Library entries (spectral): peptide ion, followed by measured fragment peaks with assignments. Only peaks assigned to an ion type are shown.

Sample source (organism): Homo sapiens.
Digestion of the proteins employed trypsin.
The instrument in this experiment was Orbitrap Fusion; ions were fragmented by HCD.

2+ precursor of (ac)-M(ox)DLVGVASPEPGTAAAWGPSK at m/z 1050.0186
147.113 : 7 = y1
190.054 : 16 = b1
305.082 : 54 = b2
331.200 : 9 = y3
388.220 : 28 = y4
390.170 : 38 = a3
418.166 : 100 = b3
499.223 : 10 = b4-H2O
517.235 : 58 = b4
645.337 : 26 = y6
673.325 : 31 = b6
716.373 : 12 = y7
744.364 : 10 = b7
1042.534 : 70 = y11
1268.633 : 92 = y13
1355.666 : 59 = y14
1408.684 : 8 = y15-H2O
1426.704 : 69 = y15
1525.772 : 8 = y16
1582.793 : 37 = y17
Reliability: high

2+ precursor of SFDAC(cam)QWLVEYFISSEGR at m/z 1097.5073
159.092 : 7 = imm W
175.120 : 16 = y1
207.114 : 13 = a2
232.141 : 13 = y2
235.109 : 9 = b2
289.098 : 17 = int C(cam)Q
347.104 : 7 = int DAC(cam)
350.138 : 28 = b3
403.163 : 7 = b4-H2O
421.173 : 17 = b4
448.217 : 12 = y4
535.251 : 42 = y5
563.194 : 5 = b5-H2O
648.336 : 22 = y6
691.250 : 8 = b6-H2O
795.404 : 40 = y7
877.329 : 8 = b7-H2O
895.346 : 16 = b7
958.466 : 51 = y8
1008.433 : 9 = b8
1069.504 : 8 = y9-H2O
1087.511 : 91 = y9
1186.579 : 100 = y10
1299.665 : 89 = y11
1485.747 : 67 = y12
1596.781 : 15 = y13-NH3
1613.801 : 27 = y13
1773.845 : 14 = y14
Reliability: high

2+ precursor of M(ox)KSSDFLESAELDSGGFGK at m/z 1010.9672
147.114 : 13 = y1
204.135 : 26 = y2
212.140 : 36 = b2-CH4SO
276.139 : 54 = b2
351.205 : 14 = y3
363.172 : 20 = b3
408.227 : 15 = y4
465.252 : 22 = y5
552.280 : 79 = y6
565.229 : 29 = b5
667.309 : 37 = y7
712.293 : 19 = b6
761.387 : 14 = b7-CH4SO
762.376 : 9 = y8-H2O
780.393 : 38 = y8
825.382 : 25 = b7
890.430 : 16 = b8-CH4SO
891.413 : 10 = y9-H2O
909.433 : 32 = y9
936.423 : 14 = b8-H2O
937.452 : 17 = y18²⁺
954.425 : 20 = b8
978.968 : 74 = prec-CH4SO²⁺
979.467 : 100 = prec-CH4SO²⁺ isotope
1001.963 : 24 = prec-H2O²⁺
1002.459 : 47 = prec-NH3²⁺
1067.504 : 85 = y11
1178.535 : 17 = y12-H2O
1179.520 : 11 = y12-NH3
1196.550 : 70 = y12
1241.526 : 9 = b11
1309.634 : 54 = y13
1456.704 : 47 = y14
1571.745 : 19 = y15
1572.736 : 20 = y15 isotope
1658.762 : 35 = y16
1727.764 : 9 = y17-H2O
1745.803 : 62 = y17
Reliability: high

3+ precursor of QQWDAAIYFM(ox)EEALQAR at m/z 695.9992
157.134 : 28 = int AI-CO
159.092 : 24 = imm W
175.120 : 20 = y1
185.129 : 42 = int AI
242.151 : 12 = int LQ
246.157 : 14 = y2
258.111 : 16 = int DAA
277.086 : 13 = int M(ox)E
295.113 : 13 = int FM(ox)
374.216 : 26 = y3
487.302 : 30 = y4
541.207 : 12 = b4-NH3
558.340 : 47 = y5
682.293 : 22 = b6-H2O
683.286 : 19 = b6-NH3
687.381 : 63 = y6
700.309 : 32 = b6
785.399 : 10 = a7
795.386 : 23 = b7-H2O
798.412 : 13 = y7-H2O
813.394 : 38 = b7
816.424 : 100 = y7
899.459 : 39 = y8-CH4SO
963.461 : 47 = y8
976.455 : 18 = b8
1046.533 : 34 = y9-CH4SO
1110.532 : 27 = y9
1209.593 : 17 = y10-CH4SO
1273.596 : 16 = y10
Reliability: high